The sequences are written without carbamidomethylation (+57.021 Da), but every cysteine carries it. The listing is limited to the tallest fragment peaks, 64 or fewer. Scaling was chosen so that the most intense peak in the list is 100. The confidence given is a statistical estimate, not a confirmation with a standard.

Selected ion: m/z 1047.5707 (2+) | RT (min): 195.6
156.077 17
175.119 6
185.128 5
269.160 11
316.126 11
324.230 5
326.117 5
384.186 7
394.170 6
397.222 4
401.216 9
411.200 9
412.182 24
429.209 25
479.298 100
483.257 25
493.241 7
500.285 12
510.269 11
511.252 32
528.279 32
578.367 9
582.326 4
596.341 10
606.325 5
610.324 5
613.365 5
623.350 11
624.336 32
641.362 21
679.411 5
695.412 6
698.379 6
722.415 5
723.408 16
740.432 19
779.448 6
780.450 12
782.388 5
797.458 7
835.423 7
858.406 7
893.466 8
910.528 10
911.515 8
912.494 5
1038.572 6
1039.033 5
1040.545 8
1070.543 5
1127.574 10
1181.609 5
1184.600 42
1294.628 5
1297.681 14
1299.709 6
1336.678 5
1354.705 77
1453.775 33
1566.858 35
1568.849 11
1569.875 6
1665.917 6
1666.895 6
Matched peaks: 156.077 -> y1 +H, 269.160 -> y2 +L, 479.298 -> y4 +PL, 578.367 -> y5 +V, 679.411 -> y6 +T, 1040.545 -> y9 +EMT, 1127.574 -> y10 +S, 1184.600 -> y11 +G, 1297.681 -> y12 +L, 1354.705 -> y13 +G, 1453.775 -> y14 +V, 1566.858 -> y15 +L, 1665.917 -> y16 +V, 316.126 -> b4, 429.209 -> b5 +L, 528.279 -> b6 +V, 641.362 -> b7 +L, 740.432 -> b8 +V, 797.458 -> b9 +G, 910.528 -> b10 +L, 411.200 -> b5-H2O, 412.182 -> b5-NH3, 510.269 -> b6-H2O, 511.252 -> b6-NH3, 623.350 -> b7-H2O, 624.336 -> b7-NH3, 722.415 -> b8-H2O, 723.408 -> b8-NH3, 779.448 -> b9-H2O, 401.216 -> a5, 500.285 -> a6, 613.365 -> a7, 1038.572 -> prec-H2O 2+, 324.230 -> internal-PLL
Match: SGGNLVLVGLGSEMTTVPLLH, secure, 99%
Modifications: none | Chemical formula: C92H156N24O29S | Error: +3.7 ppm | Matched intensity: 76% | Cleavages seen: 14 of 20 | Stretches of unproven order: S1-N4, E13-T15, P18-L19

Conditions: Sampled organism(s): Homo sapiens. Sample conditions: material: prostate tissue, FFPE radical prostatectomy; extract: whole cell protein extract, FASP digest; method: super-SILAC spike-in, SAX fractionation, Q Exactive. Acquired with HCD fragmentation.